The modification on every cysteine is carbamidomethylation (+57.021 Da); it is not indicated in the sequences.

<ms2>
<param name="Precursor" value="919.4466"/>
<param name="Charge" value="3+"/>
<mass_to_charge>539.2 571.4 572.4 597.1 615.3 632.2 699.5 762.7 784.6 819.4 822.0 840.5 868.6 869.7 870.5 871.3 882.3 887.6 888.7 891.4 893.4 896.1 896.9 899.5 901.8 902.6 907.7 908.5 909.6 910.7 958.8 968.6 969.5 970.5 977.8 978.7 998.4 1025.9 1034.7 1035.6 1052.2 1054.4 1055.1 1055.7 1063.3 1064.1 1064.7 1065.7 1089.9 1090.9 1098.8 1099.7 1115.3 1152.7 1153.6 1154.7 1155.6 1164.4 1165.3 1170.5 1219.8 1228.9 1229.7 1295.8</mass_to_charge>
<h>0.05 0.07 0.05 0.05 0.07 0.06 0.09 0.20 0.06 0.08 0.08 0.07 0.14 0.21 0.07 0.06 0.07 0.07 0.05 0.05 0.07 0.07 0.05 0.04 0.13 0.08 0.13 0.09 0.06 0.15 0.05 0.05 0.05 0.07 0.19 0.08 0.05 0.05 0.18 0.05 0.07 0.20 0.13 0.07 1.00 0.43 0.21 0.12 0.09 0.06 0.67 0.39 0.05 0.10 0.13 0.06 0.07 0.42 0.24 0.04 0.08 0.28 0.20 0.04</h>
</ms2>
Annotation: [(615.3, "b6-NH3"), (632.2, "b6"), (699.5, "y6"), (762.7, "y14 2+"), (819.4, "y15 2+ or y23 3+"), (869.7, "y16 2+"), (977.8, "y18 2+"), (1034.7, "y19 2+"), (1063.3, "y20 2+"), (1098.8, "y21 2+"), (1164.4, "y22 2+"), (1219.8, "y23-H2O 2+"), (1228.9, "y23 2+"), (1295.8, "y12-H2O")]
Top hit: NGEEMAGNTDTLPIDTSTPIPETKPK, 90%
Elemental formula: C116H190N30O45S; Calculated mass: 2755.3222 Da; Stretches of unproven order: N1-E3, T9-D10, T11-L12, P13-I20, P21-K26

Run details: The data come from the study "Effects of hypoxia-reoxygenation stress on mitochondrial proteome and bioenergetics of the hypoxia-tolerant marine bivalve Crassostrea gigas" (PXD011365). Sampled organism(s): Magallana gigas. Experimental condition: material: gill mitochondria; extract: phosphoprotein-enriched mitochondrial proteins. Proteins were proteolysed with trypsin. Fragment tolerance: 0.5 m/z.